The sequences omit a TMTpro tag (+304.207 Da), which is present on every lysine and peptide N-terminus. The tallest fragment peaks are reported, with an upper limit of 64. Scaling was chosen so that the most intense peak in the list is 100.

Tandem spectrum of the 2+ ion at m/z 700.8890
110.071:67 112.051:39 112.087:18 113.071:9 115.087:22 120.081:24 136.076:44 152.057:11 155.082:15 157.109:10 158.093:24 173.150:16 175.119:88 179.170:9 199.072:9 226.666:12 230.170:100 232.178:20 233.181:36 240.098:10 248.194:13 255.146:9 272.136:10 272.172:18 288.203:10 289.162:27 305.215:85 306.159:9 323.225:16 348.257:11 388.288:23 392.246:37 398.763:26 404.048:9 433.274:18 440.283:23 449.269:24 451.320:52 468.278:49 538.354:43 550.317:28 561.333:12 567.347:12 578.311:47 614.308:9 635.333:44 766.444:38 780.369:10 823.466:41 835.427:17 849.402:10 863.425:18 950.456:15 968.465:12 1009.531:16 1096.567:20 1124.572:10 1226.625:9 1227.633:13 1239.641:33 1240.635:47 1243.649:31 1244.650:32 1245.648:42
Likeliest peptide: SGEGPMSK [99%]
Chemical formula: C47[13C]14H103N11[15N]4O19S
Theoretical neutral mass: 1399.7626 Da
Error: +0.6 ppm
Share of listed intensity explained: 30%
Matched peaks: 451.320 is y(1), 538.354 is y(2), 766.444 is y(4), 823.466 is y(5), 1009.531 is y(7), 392.246 is b(1), 449.269 is b(2), 578.311 is b(3), 635.333 is b(4), 863.425 is b(6), 950.456 is b(7), 550.317 is a(3), 835.427 is a(6), 305.215 is tag ion

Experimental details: The material is from Homo sapiens. Sample details: strain: LNCaP; material: nuclear lysate. Proteins were digested with trypsin. The instrument in this experiment was Orbitrap Exploris 480; ions were fragmented by HCD.